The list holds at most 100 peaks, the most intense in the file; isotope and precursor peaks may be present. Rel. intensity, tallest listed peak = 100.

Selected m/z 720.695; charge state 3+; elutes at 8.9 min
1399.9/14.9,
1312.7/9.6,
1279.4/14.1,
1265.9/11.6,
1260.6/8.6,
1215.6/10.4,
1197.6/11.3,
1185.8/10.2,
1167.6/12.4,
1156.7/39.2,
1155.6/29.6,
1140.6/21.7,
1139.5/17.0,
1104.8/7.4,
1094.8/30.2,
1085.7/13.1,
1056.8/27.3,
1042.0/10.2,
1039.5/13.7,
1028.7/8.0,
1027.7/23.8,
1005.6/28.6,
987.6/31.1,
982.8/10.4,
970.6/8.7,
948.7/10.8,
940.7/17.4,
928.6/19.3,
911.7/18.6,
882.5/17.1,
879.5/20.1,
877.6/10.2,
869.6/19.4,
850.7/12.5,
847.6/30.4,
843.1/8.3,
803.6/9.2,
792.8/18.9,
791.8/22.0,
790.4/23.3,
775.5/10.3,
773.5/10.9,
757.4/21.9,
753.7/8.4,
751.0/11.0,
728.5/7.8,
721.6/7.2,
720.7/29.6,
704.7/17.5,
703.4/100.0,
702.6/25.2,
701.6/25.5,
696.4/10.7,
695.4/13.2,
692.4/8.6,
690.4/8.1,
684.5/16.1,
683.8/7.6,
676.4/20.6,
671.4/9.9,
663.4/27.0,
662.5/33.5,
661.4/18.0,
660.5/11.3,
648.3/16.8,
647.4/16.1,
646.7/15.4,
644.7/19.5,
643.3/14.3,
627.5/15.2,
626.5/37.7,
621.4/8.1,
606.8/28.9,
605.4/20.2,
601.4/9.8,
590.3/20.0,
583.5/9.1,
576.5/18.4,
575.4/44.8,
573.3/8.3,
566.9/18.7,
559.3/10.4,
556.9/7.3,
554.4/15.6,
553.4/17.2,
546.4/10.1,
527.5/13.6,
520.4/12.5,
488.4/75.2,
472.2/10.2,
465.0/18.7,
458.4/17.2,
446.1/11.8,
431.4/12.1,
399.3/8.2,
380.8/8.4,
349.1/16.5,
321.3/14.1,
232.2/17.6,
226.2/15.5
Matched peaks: 488.4 (y4), 575.4 (y5), 662.5 (y6), 847.6 (y9), 1155.6 (b11), 1005.6 (y11), 1056.8 (b10), 790.4 (y8), 928.6 (b9), 465.0 (b9(2+)), 576.5 (y5 M+1), 431.4 (y3), 773.5 (y8-17), 948.7 (y10), 728.5 (b7), 1104.8 (y12)
Putative IDs:
1. KSPTADQSIQVGTGAGSSGQQR: 0.99
Mods: none
Elemental formula: C86H146N30O35
Calculated mass: 2159.0567 Da
Intensity explained: 22%
Backbone bonds with an ion: 11 of 21
Order not fixed by the main ion series: K1-Q7, S8-I9, A15-G16, Q20-R22

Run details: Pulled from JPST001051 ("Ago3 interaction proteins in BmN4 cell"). Organism of origin: Bombyx mori. Recorded for this sample: strain: BmN4; material: cell lysate; extract: anti-Ago3 immunoprecipitate. Proteolytic enzyme: trypsin. How were the spectra acquired? On LTQ Orbitrap Velos, using CID. Expect fragment mass errors of up to 0.5 m/z.